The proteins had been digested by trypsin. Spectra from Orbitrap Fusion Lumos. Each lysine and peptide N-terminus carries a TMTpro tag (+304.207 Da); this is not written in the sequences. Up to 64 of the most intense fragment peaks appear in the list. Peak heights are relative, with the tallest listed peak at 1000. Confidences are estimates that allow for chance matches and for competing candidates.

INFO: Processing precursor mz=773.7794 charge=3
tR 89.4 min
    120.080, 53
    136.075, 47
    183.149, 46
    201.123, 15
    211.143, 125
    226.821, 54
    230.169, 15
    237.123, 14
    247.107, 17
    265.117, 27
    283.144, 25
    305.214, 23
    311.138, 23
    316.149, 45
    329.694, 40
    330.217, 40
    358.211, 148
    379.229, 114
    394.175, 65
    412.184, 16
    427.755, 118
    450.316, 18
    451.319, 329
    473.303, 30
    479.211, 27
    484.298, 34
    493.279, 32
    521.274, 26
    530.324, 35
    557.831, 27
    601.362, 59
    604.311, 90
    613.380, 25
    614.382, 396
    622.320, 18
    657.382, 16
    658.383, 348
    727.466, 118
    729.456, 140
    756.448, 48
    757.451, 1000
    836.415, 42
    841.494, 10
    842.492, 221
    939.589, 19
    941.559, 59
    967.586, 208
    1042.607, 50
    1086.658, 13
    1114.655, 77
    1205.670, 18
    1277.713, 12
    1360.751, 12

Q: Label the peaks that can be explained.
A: 451.319 = y1+ | 614.382 = y2+ | 727.466 = y3+ | 842.492 = y4+ | 941.559 = y5+ | 1042.607 = y6+ | 1205.670 = y7+ | 473.303 = b2+ | 530.324 = b3+ | 601.362 = b4+ | 658.383 = b5+ | 757.451 = b6+ | 967.586 = b8+ | 1114.655 = b9+ | 1277.713 = b10+ | 1360.751 = b11-H2O+ | 729.456 = a6+ | 939.589 = a8+ | 1086.658 = a9+ | 183.149 = internal PL-CO | 201.123 = internal TV | 211.143 = internal PL | 237.123 = internal YT-CO | 247.107 = internal YT-H2O | 265.117 = internal YT | 283.144 = internal FY-CO | 311.138 = internal FY | 316.149 = internal TVD | 358.211 = internal PLF | 394.175 = internal FYT-H2O | 412.184 = internal FYT | 479.211 = internal YTVD | 521.274 = internal PLFY | 622.320 = internal PLFYT | 120.080 = immonium F | 136.075 = immonium Y | 305.214 = whole tag

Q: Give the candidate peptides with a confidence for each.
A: PAGAGVPLFYTVDLYK (prob. 99%)

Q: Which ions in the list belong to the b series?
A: b2, b3, b4, b5, b6, b8, b9 and b10.

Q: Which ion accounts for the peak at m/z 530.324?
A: You are looking at b3+ at m/z 530.324, which corresponds to the first 3 residues (PAG), charge 1+.

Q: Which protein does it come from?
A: Uncharacterized protein (Bd3604, Q6MHE5), residues 253 to 268.